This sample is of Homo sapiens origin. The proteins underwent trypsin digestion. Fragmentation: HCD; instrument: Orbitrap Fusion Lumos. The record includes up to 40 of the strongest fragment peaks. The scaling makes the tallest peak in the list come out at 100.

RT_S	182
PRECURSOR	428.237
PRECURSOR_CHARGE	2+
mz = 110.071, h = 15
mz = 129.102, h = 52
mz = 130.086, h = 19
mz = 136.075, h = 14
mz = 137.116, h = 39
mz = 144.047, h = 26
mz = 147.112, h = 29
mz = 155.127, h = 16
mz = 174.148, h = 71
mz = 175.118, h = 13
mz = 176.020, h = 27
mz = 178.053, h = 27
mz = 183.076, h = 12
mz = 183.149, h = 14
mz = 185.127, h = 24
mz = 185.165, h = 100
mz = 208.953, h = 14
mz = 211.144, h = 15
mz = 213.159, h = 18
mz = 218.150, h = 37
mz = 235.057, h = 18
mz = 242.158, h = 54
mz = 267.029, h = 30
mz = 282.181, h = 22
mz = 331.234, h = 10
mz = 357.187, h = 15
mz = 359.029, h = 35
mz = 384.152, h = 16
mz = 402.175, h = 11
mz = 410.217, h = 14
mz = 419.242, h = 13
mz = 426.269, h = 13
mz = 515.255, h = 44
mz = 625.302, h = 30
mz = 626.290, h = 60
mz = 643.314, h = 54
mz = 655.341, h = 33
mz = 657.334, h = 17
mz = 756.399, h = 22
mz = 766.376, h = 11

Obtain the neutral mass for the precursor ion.
(m/z − 1.00728) × 2 = 854.459 Da.

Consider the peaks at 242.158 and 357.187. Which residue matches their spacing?
Taking the difference yields 115.029, in agreement with aspartate (D), residue mass 115.027.

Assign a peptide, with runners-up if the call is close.
VIQSADSK[+8.0142] (confidence 0.99)

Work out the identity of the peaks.
185.165 = a2 | 626.290 = y6-17 | 643.314 = y6 | 242.158 = y2 | 515.255 = y5 | 137.116 = y1-18 | 625.302 = y6-18 | 756.399 = y7 | 213.159 = b2 | 155.127 = y1 | 357.187 = y3 | 410.217 = y4-18